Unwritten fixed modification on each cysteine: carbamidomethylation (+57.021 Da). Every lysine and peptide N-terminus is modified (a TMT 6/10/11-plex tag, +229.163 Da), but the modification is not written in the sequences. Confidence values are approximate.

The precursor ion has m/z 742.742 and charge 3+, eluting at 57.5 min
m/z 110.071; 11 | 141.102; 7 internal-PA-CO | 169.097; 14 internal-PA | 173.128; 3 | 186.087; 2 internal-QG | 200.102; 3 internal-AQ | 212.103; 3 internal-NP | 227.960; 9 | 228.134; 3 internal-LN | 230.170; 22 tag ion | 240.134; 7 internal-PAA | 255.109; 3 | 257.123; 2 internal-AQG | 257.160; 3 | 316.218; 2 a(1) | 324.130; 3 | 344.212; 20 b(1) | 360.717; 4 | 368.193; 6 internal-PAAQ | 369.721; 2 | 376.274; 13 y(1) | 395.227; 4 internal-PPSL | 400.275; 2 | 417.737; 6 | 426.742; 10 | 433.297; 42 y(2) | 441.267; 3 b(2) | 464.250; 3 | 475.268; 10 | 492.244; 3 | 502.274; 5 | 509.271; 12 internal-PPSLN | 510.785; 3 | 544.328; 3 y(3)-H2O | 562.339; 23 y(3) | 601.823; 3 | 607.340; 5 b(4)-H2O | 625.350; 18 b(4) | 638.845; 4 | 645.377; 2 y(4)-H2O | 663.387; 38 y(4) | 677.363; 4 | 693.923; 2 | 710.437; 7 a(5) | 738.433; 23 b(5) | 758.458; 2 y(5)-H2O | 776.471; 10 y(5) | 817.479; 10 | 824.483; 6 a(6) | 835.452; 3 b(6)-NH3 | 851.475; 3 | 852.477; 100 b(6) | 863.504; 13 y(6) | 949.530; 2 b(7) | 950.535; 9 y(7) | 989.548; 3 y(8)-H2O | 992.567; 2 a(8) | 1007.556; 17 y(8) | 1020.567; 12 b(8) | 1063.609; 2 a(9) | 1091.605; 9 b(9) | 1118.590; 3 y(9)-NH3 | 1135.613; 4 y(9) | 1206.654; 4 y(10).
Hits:
1. NPPSLNPAAQGSSLTEGK - confident, 99%
Mods: only the fixed ones; Molecular formula: C90[13C]8H162N24[15N]2O32; Theoretical neutral mass: 2225.2058 Da; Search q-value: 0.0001; Protein's organism: Drosophila melanogaster

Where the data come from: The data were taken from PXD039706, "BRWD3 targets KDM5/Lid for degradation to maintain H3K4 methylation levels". The sample derives from Drosophila melanogaster. Sample details: material: embryos; time: 18-24 h after egg laying; extract: anti-HA immunoprecipitation; mixed conditions: BRWD3-HA IP and Oregon-R control IP, 3 replicates each. Enzyme: trypsin. Acquired on Orbitrap Fusion with HCD.